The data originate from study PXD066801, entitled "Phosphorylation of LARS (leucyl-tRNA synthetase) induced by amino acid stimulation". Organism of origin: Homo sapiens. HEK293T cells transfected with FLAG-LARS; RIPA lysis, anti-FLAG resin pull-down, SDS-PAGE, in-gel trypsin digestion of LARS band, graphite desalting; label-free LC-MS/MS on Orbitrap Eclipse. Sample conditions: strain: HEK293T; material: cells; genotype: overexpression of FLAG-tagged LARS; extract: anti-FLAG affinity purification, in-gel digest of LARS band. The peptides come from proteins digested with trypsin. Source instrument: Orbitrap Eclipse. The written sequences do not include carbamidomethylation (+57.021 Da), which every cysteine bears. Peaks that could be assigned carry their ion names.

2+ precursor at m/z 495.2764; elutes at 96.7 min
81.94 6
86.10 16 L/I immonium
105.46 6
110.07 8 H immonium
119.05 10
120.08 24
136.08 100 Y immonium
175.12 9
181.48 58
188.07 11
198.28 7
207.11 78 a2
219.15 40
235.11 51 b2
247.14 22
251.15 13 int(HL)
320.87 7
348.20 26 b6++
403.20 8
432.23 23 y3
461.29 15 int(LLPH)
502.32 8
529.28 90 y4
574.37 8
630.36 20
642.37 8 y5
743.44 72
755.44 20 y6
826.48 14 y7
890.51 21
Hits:
- YALLPHLY (0.99)
PTMs: none; Formula: C50H72N10O11; Calculated mass: 988.5382 Da; Precursor mass error: +0.0 ppm; Bonds covered: 6 of 7; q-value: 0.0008; Source protein: Lysosomal alpha-glucosidase (GAA, P10253); Taxon: Homo sapiens; Precursor neutral mass: 988.538 Da; Termini: one end was not made by the enzyme; Order not shown by the fragments: L7-Y8